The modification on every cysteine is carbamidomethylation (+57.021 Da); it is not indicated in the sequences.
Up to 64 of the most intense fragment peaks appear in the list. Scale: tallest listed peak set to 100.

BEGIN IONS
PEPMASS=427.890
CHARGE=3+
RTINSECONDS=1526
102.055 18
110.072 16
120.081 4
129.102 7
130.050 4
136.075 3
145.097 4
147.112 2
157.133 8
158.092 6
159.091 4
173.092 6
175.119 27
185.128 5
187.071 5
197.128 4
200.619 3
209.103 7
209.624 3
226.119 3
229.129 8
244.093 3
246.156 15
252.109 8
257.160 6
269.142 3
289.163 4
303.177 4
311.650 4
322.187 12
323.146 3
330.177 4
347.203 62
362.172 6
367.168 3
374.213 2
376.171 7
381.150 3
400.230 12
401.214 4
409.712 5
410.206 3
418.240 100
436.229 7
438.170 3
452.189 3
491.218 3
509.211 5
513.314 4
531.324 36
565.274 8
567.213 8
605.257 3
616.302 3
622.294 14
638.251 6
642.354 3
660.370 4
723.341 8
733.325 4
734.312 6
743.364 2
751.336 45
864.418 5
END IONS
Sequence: LAHNEGELATAR (firm)
Mods: none
Chemical formula: C53H88N18O19
Monoisotopic mass: 1280.6473 Da
Intensity explained: 85%
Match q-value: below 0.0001
Protein: (S)-2-hydroxy-acid oxidase (Mp_6g17970, A0AAF6BT81)
Position in protein: 85-96
Species: Marchantia polymorpha
Precursor neutral mass: 1280.648 Da
Stretches of unproven order: L1-A2
Assigned peaks: 175.119: y1 | 246.156: y2 | 347.203: y3 | 418.240: y4 | 209.624: y4^2 | 531.324: y5 | 660.370: y6 | 185.128: b2 | 322.187: b3 | 436.229: b4 | 565.274: b5 | 622.294: b6 | 311.650: b6^2 | 751.336: b7 | 376.171: b7^2 | 864.418: b8 | 158.092: y1-NH3 | 229.129: y2-NH3 | 330.177: y3-NH3 | 400.230: y4-H2O | 401.214: y4-NH3 | 200.619: y4-H2O^2 | 513.314: y5-H2O | 257.160: y5-H2O^2 | 642.354: y6-H2O | 733.325: b7-H2O | 734.312: b7-NH3 | 367.168: b7-H2O^2 | 157.133: a2 | 723.341: a7 | 145.097: AT-CO internal | 173.092: AT internal | 187.071: EG internal | 209.103: AH internal | 244.093: NE internal | 252.109: HN internal | 323.146: AHN internal | 381.150: HNE internal | 438.170: HNEG internal | 452.189: AHNE internal | 102.055: imm. E | 110.072: imm. H

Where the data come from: Sample from Marchantia polymorpha. The sample: run type: fraction series; material: thallus with rhizoids; pooled conditions: Tak-1, Tak-2, Mpfer-1, Mpmri-1; extract: strong cation exchange fractionation; fraction: SCX fraction 8. The digesting enzyme was trypsin. Instrument used: Q Exactive Plus. Fragmentation used: HCD.